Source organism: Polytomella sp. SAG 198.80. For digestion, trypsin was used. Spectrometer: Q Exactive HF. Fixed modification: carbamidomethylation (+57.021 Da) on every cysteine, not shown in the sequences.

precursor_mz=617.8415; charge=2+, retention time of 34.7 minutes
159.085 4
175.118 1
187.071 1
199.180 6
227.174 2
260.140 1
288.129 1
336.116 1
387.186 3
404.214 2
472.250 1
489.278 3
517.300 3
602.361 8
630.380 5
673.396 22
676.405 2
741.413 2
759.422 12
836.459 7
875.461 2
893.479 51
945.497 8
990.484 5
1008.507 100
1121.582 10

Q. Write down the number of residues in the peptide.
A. It has 11 residues.

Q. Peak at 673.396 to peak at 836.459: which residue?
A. Gap of 163.063 observed, consistent with residue mass 163.063 for tyrosine (Y).

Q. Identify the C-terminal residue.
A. Arginine, symbol R.

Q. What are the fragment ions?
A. 175.12 [y1 +R], 489.28 [y4 +NLS], 602.36 [y5 +L], 673.40 [y6 +A], 836.46 [y7 +Y], 893.48 [y8 +G], 1008.51 [y9 +D], 1121.58 [y10 +L], 227.17 [b2 +LL], 472.25 [y4-17], 875.46 [y8-18], 199.18 [a2], 336.12 [internal DGY]

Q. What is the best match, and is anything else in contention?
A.
* LLDGYALNLSR (firm, 99%)

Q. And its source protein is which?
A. T-complex protein 1 subunit alpha (PPAR00522_LOCUS1651, A0A7S0UNY5, Polytomella parva), residues 217 to 227.